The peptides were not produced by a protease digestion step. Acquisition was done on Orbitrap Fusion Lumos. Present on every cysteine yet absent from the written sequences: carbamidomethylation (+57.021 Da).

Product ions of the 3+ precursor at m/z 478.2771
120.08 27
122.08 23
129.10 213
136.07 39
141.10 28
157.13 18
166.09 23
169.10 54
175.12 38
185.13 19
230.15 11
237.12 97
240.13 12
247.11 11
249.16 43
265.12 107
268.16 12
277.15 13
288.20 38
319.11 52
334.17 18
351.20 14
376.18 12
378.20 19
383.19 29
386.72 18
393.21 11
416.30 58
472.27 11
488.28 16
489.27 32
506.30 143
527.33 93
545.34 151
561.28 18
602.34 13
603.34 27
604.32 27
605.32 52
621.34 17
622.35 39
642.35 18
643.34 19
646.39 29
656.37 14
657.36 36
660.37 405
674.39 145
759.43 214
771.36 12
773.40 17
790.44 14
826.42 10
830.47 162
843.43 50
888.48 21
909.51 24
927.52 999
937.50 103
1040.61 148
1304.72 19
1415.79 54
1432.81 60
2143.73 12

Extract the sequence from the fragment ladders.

The precursor ion (m/z 478.2771, charge 3+) has a neutral mass of 1431.809 Da.

y series from the C-terminal end, starting value H2O + H+ (19.018):
y1 175.12: +156.10 = R
y2 288.20: +113.08 = L/I
y3 416.30: +128.10 = K
y4 545.34: +129.04 = E
y5 660.37: +115.03 = D
y6 759.43: +99.06 = V
y7 830.47: +71.04 = A
y8 927.52: +97.05 = P
y9 1040.61: +113.09 = L/I
y11 1304.72: +264.11 = maybe T + Y; order not shown
Beyond the last y ion, up to the whole peptide (MH+): 128.10 = K

Start at 1.007 (a proton) and follow the b series from the N-terminus:
b2 230.15: +229.14 = maybe K + T; order not shown
b3 393.21: +163.06 = Y
b4 506.30: +113.09 = L/I
b6 674.39: +168.09 = maybe A + P; order not shown
b8 888.48: +214.09 = maybe D + V; order not shown

Given the precursor mass, the b ion at 230.15 and the y ion at 1304.72 break bonds that are 101.05 apart: T

matched_peptide = KTYLPAVDEKLR; calculated_mass = 1431.809 Da. These steps cannot tell L from I.

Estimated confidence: 0.99
Marked peaks: y8 927.52; y5 660.37; y6 759.43; y7 830.47; y4 545.34; y9 1040.61; b6 674.39; b4 506.30; internal TY 265.12; internal TY-28 237.12; y4-18 527.33; precursor 1432.81; y3 416.30; internal PA 169.10; internal YL-28 249.16; imm(Y) 136.07; y2 288.20; y1 175.12; b6-17 657.36; b4-17 489.27; a6 646.39; internal PAVD 383.19; internal PA-28 141.10; y8-18 909.51; b8 888.48; y11 1304.72; y5-17 643.34; internal TYL 378.20; y5-18 642.35; b11-17^2 621.34; b4-18 488.28; b6-18 656.37; y10^2 602.34; internal YL 277.15; internal PAV 268.16; b3-17 376.18; b3 393.21; internal TY-18 247.11; b2 230.15; precursor-18^3 472.27